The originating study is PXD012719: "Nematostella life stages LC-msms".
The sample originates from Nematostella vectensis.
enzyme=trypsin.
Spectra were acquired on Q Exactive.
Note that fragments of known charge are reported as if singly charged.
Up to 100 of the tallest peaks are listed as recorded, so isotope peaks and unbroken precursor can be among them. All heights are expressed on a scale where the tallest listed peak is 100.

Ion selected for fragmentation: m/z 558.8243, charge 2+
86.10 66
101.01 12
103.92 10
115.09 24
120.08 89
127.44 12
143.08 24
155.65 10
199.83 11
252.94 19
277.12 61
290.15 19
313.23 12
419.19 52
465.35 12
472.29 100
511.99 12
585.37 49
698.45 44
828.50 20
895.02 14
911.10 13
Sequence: [Carbamyl]-VFELIPSLR
P(correct): 90%
Precursor error: +0.1 ppm | Matched intensity: 77% | Backbone bonds with an ion: 5 of 8 | From protein: Acidic leucine-rich nuclear phosphoprotein 32 family member A (NEMVEDRAFT_v1g104042, A7S469) | Residues: 130-138 | Organism: Nematostella vectensis | Measured neutral mass: 1115.634 Da | Residues whose order the peaks leave open: P6-R9
Fragment annotation: y4 (472.29) | y5 (585.37) | y6 (698.45) | b1 (143.08) | b2 (290.15) | b3 (419.19) | a1 (115.09) | int(FE) (277.12) | Imm-L/I (86.10) | Imm-F (120.08)